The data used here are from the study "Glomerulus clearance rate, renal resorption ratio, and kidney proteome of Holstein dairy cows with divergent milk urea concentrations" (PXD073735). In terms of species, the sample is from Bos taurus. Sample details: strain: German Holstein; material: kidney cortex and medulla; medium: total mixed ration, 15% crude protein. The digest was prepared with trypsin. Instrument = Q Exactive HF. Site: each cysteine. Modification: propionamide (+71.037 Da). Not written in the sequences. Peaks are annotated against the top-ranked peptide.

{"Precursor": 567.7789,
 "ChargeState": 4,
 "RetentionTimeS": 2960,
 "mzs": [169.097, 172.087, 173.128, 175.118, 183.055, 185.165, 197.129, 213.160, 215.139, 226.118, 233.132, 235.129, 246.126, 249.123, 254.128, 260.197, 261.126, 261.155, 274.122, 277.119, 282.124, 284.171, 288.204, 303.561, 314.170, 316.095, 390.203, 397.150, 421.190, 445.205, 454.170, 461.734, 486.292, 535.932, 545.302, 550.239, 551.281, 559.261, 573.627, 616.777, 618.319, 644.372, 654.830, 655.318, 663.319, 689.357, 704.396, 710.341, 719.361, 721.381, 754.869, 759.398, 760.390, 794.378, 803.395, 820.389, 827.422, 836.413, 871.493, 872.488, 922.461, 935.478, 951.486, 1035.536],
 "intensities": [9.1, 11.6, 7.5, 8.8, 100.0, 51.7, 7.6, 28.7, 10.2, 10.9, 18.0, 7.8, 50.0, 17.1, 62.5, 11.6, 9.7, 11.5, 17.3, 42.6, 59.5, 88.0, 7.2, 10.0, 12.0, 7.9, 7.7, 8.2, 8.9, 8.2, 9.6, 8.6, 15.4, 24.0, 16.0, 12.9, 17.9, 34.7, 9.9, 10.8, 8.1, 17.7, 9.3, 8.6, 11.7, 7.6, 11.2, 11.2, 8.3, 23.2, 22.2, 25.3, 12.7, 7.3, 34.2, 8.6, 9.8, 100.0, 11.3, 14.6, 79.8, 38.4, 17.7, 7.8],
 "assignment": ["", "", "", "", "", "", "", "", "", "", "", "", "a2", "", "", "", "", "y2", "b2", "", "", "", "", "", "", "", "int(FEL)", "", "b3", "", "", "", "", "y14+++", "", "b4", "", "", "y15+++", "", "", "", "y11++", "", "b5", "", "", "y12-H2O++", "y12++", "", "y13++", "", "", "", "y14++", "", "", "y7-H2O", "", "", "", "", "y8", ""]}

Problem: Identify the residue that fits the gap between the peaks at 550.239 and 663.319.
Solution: Peak-to-peak difference 113.080; matches leucine or isoleucine (L/I), residue mass 113.084.

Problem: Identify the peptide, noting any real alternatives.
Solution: CVFELPAENDKPHDVEINK [secure, 99%]

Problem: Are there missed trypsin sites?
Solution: Zero missed sites.

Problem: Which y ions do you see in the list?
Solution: y2, y8, y11, y12, y13, y14 and y15.

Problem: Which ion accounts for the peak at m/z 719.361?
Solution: Ion y12++ is the peak at m/z 719.361: the last 12 residues (ENDKPHDVEINK), charge 2+.

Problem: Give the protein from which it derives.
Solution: Vesicle-associated membrane protein-associated protein B (VAPB, A2VDZ9), residues 121 to 139 (shared; other genes: 1).